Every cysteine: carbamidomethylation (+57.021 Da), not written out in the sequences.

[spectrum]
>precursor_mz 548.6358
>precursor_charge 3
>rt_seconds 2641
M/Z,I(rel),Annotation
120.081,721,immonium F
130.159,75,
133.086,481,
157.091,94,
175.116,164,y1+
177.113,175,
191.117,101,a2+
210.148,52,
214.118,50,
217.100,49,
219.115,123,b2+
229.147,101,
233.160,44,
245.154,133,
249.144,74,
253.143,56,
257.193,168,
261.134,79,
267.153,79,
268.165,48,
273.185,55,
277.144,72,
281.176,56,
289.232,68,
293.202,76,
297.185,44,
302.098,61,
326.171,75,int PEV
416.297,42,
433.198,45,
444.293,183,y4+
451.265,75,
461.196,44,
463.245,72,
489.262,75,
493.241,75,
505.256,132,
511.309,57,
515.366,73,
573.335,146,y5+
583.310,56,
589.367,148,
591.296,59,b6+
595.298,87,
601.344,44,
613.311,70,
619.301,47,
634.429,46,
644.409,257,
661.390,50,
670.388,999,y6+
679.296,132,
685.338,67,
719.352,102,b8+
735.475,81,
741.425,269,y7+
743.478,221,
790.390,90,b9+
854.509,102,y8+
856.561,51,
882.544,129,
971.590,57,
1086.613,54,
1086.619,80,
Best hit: FAMLGAAGAIAPEVLGR [very strong]
PTMs: none
Calculated monoisotopic mass: 1642.8865 Da
Mass error: -0.6 ppm
Explained intensity: 41%
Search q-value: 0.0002
Order not fixed by the main ion series: F1-A2, M3-A6, A7-G8, V14-G16

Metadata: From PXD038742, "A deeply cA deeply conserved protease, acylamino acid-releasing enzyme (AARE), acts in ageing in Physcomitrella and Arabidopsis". Conditions of this sample: organism: Physcomitrella patens. Proteins were proteolysed with trypsin. Tandem mass spectra were obtained on Q Exactive.